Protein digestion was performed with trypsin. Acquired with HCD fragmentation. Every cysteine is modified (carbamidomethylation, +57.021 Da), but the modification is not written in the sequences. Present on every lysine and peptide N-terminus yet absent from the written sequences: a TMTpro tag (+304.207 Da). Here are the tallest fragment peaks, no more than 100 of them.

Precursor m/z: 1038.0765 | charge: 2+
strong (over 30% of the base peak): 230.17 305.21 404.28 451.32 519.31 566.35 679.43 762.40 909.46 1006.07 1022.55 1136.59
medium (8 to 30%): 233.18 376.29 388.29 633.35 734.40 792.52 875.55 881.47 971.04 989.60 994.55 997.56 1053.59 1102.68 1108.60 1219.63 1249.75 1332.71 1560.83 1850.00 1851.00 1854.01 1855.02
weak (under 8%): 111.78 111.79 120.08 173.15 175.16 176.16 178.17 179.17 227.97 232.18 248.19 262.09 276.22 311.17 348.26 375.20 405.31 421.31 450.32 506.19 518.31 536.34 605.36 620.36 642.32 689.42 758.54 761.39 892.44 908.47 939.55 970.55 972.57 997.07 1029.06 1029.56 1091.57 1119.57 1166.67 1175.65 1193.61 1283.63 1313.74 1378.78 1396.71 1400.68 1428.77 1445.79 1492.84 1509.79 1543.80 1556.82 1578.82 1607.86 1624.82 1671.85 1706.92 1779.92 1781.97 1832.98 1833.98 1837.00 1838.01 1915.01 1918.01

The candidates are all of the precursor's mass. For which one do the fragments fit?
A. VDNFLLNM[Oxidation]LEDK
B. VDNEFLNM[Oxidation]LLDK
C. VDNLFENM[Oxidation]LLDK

It's B: VDNEFLNM[Oxidation]LLDK.

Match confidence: secure, 99%
Fragment annotation: 451.32 (y1), 1006.07 (precursor-CH4SO²⁺), 519.31 (b2), 909.46 (b5), 762.40 (b4), 566.35 (y2), 404.28 (b1), 1022.55 (b6), 305.21 (whole tag), 1136.59 (b7), 679.43 (y3), 989.60 (y6-CH4SO), 792.52 (y4), 376.29 (a1), 881.47 (a5), 875.55 (y5-CH4SO), 633.35 (b3), 1219.63 (b8-CH4SO), 1560.83 (b11-CH4SO), 734.40 (a4), 1102.68 (y7-CH4SO), 1332.71 (b9-CH4SO), 1249.75 (y8-CH4SO), 1108.60 (a7), 1053.59 (y6), 994.55 (a6), 1624.82 (b11), 1283.63 (b8), 1607.86 (y11-CH4SO), 1492.84 (y10-CH4SO), 1445.79 (b10-CH4SO), 1396.71 (b9), 1029.56 (precursor-NH3²⁺), 1166.67 (y7), 939.55 (y5), 1509.79 (b10), 1378.78 (y9-CH4SO), 120.08 (immonium F), 262.09 (internal-NM[Oxidation]), 506.19 (internal-DNEF), 1313.74 (y8), 1556.82 (y10), 892.44 (b5-NH3), 1671.85 (y11), 605.36 (a3), 1119.57 (b7-NH3), 1029.06 (precursor-H2O²⁺), 375.20 (internal-FLN)